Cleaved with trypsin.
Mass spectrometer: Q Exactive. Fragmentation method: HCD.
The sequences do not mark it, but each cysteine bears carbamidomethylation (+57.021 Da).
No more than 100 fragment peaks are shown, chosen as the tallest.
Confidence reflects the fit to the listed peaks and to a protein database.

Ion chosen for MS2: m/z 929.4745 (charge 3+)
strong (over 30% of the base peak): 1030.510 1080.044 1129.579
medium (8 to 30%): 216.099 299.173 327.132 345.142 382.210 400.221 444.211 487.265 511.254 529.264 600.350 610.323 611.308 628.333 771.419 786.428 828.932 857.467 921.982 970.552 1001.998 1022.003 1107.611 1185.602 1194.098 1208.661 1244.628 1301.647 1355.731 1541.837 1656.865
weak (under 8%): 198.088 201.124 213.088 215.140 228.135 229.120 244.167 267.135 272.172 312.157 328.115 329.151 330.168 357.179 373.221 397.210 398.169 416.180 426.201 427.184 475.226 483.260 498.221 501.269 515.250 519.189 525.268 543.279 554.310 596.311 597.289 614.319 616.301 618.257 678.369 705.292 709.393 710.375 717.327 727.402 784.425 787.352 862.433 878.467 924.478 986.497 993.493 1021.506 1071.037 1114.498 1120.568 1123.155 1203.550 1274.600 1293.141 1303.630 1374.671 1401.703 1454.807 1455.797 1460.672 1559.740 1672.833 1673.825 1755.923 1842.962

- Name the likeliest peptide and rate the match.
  {"AINTEVVGCSVDSVFTHLAWINTPR": 0.99}

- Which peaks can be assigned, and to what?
  272.172  y2
373.221  y3
487.265  y4
600.350  y5
786.428  y6
857.467  y7
970.552  y8
1107.611  y9
554.310  y9++
1208.661  y10
1355.731  y11
678.369  y11++
1454.807  y12
1541.837  y13
771.419  y13++
1656.865  y14
828.932  y14++
1755.923  y15
878.467  y15++
1842.962  y16
921.982  y16++
1001.998  y17++
1030.510  y18++
1080.044  y19++
1129.579  y20++
1194.098  y21++
1244.628  y22++
1301.647  y23++
299.173  b3
400.221  b4
529.264  b5
628.333  b6
727.402  b7
784.425  b8
993.493  y17-NH3++
1021.506  y18-H2O++
1022.003  y18-NH3++
1071.037  y19-H2O++
1120.568  y20-H2O++
1293.141  y23-NH3++
382.210  b4-H2O
511.254  b5-H2O
610.323  b6-H2O
611.308  b6-NH3
709.393  b7-H2O
710.375  b7-NH3
501.269  a5
198.088  internal NT-H2O
201.124  internal EV-CO
216.099  internal NT
228.135  internal IN
229.120  internal EV
312.157  internal TEV-H2O
327.132  internal NTE-H2O
330.168  internal TEV
345.142  internal NTE
444.211  internal NTEV
1455.797  y12 M+1

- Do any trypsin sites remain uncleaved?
  The peptide contains none.